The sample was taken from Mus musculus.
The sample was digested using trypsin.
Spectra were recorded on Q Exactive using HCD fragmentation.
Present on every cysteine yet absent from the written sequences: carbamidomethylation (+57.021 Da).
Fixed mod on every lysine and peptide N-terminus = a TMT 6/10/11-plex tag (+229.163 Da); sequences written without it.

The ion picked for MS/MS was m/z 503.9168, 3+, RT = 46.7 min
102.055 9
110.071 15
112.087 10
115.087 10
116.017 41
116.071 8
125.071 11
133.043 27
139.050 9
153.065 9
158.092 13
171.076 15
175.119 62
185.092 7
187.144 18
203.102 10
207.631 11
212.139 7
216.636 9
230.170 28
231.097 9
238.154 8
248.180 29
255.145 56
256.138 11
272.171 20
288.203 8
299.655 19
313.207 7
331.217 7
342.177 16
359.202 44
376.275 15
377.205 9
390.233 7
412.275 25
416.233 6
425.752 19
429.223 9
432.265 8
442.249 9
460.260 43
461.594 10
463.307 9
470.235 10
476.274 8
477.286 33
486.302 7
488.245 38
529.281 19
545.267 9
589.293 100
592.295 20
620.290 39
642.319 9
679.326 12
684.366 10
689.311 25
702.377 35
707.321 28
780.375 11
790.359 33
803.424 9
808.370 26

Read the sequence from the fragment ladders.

The precursor, m/z 503.9168 with charge state 3+, has neutral mass 1508.729 Da.

Start at 19.018 (water plus a proton) and follow the y series from the C-terminus:
y1 175.119: +156.101 = R
y2 272.171: +97.052 = P
y3 359.202: +87.031 = S
y4 488.245: +129.043 = E
y5 589.293: +101.048 = T
y6 702.377: +113.084 = L/I
y7 803.424: +101.047 = T
From the final y ion to the full peptide (MH+): 706.31 = residues left unassigned

Starting from a proton (1.007), the b series reads from the N-terminus:
b2 460.260: +459.253 = possibly E + T, or M + V, after taking off the terminal +229.16
b3 620.290: +160.030 = C(+57.02)
b4 707.321: +87.031 = S
b5 808.370: +101.049 = T

Reading, N- to C-terminus: [459.253]CSTLTESPR (unresolved stretches are given as masses). Read L as L or I.

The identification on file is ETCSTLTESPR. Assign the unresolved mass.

- [TMT6plex]-ET: calculated 459.253, observed 459.253
Peptide mass: 1508.734 Da (calculated).

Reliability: 0.95
Explained peaks: 589.293 (y5); 175.119 (y1); 255.145 (y2-17); 359.202 (y3); 460.260 (b2); 620.290 (b3); 488.245 (y4); 702.377 (y6); 790.359 (b5-18); 707.321 (b4); 230.170 (intact tag); 133.043 (C(cam) immonium); 808.370 (b5); 689.311 (b4-18); 272.171 (y2); 592.295 (a3); 342.177 (y3-17); 158.092 (y1-17); 679.326 (a4); 780.375 (a5); 203.102 (internal TE-28); 470.235 (y4-18); 112.087 (R-17 immonium); 684.366 (y6-18); 442.249 (b2-18); 803.424 (y7); 102.055 (E immonium); 231.097 (internal TE); 432.265 (a2); 331.217 (a1); 185.092 (internal SP)